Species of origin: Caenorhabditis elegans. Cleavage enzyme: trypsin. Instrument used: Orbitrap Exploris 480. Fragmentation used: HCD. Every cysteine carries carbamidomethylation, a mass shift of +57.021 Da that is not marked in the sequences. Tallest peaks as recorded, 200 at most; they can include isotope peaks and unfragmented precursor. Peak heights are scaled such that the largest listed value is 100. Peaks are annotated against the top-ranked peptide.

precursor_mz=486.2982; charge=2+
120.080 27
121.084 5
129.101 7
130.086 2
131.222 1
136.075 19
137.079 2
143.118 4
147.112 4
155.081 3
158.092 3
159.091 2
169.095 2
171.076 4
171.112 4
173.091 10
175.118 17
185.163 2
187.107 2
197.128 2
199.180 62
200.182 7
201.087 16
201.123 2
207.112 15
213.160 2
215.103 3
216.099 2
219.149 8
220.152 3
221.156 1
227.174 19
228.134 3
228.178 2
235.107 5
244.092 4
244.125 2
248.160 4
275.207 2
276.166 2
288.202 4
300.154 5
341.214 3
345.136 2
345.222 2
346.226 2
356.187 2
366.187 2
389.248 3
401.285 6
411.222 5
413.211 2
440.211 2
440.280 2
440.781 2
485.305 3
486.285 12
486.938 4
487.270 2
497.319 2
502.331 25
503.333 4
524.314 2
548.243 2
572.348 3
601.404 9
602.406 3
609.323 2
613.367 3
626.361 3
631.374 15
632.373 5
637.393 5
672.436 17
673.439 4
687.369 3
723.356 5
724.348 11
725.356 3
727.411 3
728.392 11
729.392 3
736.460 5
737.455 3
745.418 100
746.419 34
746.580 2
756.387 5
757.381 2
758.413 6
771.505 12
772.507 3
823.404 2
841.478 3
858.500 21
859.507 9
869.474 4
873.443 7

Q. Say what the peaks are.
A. 175.118 (y1); 288.202 (y2); 401.285 (y3); 502.331 (y4); 631.374 (y5); 745.418 (y6); 858.500 (y7); 227.174 (b2); 341.214 (b3); 158.092 (y1-NH3); 613.367 (y5-H2O); 727.411 (y6-H2O); 728.392 (y6-NH3); 841.478 (y7-NH3); 199.180 (a2); 216.099 (internal-NE-CO); 228.134 (internal-LN); 244.092 (internal-NE); 345.136 (internal-NET); 200.182 (a2 isotope); 228.178 (b2 isotope); 503.333 (y4 isotope); 632.373 (y5 isotope); 729.392 (y6-NH3 isotope); 746.419 (y6 isotope); 859.507 (y7 isotope)

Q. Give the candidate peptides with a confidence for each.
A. LLNETLLR, 99%